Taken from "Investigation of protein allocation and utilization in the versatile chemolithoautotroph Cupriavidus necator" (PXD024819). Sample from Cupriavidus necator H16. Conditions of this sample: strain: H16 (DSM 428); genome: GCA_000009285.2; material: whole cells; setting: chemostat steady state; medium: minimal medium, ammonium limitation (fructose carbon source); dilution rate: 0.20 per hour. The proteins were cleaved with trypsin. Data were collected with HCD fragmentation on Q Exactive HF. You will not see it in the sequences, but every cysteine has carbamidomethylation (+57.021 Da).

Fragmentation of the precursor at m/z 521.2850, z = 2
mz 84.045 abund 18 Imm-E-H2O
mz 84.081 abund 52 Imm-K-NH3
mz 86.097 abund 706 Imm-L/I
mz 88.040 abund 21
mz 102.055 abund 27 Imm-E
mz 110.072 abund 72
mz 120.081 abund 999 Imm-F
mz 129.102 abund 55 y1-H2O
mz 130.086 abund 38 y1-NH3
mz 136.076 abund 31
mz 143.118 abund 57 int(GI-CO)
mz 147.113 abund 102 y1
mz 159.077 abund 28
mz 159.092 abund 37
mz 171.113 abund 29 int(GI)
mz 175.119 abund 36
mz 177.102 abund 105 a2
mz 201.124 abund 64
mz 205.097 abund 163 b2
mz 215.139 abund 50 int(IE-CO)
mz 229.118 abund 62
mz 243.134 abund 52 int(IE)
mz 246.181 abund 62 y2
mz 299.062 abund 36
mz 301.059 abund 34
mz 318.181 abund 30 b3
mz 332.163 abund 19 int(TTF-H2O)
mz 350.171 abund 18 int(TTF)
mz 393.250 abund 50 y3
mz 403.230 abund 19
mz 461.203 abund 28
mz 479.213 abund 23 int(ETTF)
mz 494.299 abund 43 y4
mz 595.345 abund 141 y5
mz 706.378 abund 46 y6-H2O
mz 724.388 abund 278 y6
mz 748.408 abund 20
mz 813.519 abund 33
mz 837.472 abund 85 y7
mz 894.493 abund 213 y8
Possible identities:
1) FGIETTFVK - 0.99
Calculated mass: 1040.5542 Da; Precursor mass error: +1.2 ppm; Explained intensity: 87%; Backbone bonds with an ion: 8 of 8; Observed mass: 1040.555 Da